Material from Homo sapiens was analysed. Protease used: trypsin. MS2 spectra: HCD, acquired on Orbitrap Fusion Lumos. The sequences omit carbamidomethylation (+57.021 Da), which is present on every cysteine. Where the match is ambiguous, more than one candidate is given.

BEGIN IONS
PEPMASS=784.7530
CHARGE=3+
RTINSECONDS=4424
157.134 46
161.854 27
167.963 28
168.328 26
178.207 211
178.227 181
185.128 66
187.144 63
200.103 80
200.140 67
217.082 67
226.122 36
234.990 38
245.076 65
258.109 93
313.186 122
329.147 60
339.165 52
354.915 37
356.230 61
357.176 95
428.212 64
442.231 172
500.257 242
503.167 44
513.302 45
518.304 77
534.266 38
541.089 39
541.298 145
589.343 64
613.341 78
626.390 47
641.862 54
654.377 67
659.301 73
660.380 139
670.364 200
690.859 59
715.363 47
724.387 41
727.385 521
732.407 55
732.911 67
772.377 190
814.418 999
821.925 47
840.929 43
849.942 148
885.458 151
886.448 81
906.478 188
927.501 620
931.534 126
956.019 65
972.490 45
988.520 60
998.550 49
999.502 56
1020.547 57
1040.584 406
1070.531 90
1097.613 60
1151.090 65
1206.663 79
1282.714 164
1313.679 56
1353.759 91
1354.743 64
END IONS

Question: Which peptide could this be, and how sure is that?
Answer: LAQEVLGCQAK[+114.0429]LLSGGLGGPNR (confidence 99%)

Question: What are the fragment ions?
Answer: 157.134 [a2] | 185.128 [b2] | 200.103 [internal AQ] | 258.109 [internal QE] | 313.186 [b3] | 329.147 [internal AQE] | 339.165 [internal QEV-18] | 356.230 [internal K[+114.0429]L] | 357.176 [internal QEV] | 428.212 [internal AQEV] | 442.231 [b4] | 500.257 [y5] | 513.302 [a5] | 541.298 [b5] | 613.341 [y6] | 626.390 [a6] | 641.862 [y12^2] | 654.377 [b6] | 670.364 [y7] | 727.385 [y8] | 732.407 [y14-18^2] | 732.911 [y14-17^2] | 814.418 [y9] | 840.929 [y16-18^2] | 849.942 [y16^2] | 906.478 [y17^2] | 927.501 [y10] | 956.019 [y18^2] | 999.502 [b9] | 1020.547 [y19^2] | 1040.584 [y11] | 1070.531 [b10] | 1282.714 [y12] | 1353.759 [y13]

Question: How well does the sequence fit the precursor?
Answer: Calc. m/z 784.7533, error -0.3 ppm.

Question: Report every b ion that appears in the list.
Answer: b2, b3, b4, b5, b6, b9 and b10.